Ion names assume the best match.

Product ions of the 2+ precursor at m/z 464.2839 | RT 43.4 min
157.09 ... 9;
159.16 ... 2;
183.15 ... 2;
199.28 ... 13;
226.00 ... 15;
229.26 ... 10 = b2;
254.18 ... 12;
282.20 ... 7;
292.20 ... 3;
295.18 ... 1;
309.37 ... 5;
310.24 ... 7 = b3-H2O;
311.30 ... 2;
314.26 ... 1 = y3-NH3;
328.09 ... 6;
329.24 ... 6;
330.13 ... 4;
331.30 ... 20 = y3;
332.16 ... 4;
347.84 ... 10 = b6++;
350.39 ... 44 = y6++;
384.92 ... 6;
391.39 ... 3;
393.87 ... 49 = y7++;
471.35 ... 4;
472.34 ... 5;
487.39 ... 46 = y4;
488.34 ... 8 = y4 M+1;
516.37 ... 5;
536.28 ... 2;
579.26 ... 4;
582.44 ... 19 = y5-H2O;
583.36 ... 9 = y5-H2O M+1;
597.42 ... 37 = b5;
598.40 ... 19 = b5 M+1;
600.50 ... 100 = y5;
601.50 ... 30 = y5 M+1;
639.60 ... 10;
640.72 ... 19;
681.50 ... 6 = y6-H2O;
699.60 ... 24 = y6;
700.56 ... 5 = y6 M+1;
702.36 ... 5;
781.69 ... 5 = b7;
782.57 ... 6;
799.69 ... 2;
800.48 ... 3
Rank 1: [+27.9949]-ISVIRPSK
How sure: highly likely
PTMs: formylation on the N-terminus; Elemental formula: C41H74N12O12; Theoretical neutral mass: 926.5549 Da; Precursor error: -1.8 ppm; Share of listed intensity explained: 73%; Protein match: Complement factor B (CFB, P00751); Position in protein: 499-506; Residues whose order the peaks leave open: none

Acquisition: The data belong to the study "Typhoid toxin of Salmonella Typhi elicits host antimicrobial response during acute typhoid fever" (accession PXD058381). Material from Homo sapiens was analysed. Conditions of this sample: material: blood plasma, immunodepleted of 14 abundant proteins. enzyme=trypsin. Peptides were fragmented with CID and the spectra were recorded on LTQ Orbitrap Elite. Fragment m/z values are accurate only to about 0.5.